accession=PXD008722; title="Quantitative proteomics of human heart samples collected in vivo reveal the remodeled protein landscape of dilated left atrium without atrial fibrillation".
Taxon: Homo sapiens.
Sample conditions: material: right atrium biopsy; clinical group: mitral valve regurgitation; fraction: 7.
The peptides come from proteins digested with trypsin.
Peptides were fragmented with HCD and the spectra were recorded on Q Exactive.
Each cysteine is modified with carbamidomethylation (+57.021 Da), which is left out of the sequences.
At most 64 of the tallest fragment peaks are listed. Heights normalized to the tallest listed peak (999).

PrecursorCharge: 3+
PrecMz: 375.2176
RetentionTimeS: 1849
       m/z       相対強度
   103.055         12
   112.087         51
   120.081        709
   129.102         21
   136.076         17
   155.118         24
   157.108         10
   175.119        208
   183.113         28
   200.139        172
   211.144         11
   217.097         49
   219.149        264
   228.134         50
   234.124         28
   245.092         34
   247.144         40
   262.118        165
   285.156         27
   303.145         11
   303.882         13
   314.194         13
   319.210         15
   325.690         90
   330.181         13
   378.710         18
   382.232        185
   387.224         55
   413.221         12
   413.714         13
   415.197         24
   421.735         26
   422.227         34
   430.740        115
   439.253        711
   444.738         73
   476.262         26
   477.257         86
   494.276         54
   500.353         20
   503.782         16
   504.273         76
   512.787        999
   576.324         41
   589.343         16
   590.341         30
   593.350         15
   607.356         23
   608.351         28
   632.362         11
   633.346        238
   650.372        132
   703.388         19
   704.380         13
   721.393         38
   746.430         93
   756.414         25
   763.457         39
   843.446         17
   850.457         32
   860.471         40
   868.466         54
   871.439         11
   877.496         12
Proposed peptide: VFNLGVYRR, confident
Calculated mass: 1122.6298 Da
Precursor error: +1.0 ppm
Bonds covered: 6 of 8
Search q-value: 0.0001
Protein: 6-phosphofructo-2-kinase/fructose-2,6-bisphosphatase 2 (PFKFB2, O60825)
Location: 71-79
Matched peaks: y8²⁺ (512.787); y7²⁺ (439.253); immonium F (120.081); a2 (219.149); y5-NH3 (633.346); y1 (175.119); y6²⁺ (382.232); int. NL-CO (200.139); int. FN (262.118); y5 (650.372); y7-NH3²⁺ (430.740); y6-NH3 (746.430); y5²⁺ (325.690); y3-NH3 (477.257); y8-NH3²⁺ (504.273); immonium R-NH3 (112.087); int. NL (228.134); y4-NH3 (576.324); y7-NH3 (860.471); b2 (247.144); y6 (763.457); int. FN-CO (234.124); int. NLG (285.156); int. GVYR (476.262); immonium Y (136.076); y4 (593.350); y2-NH3 (314.194); y7 (877.496); y1-H2O (157.108)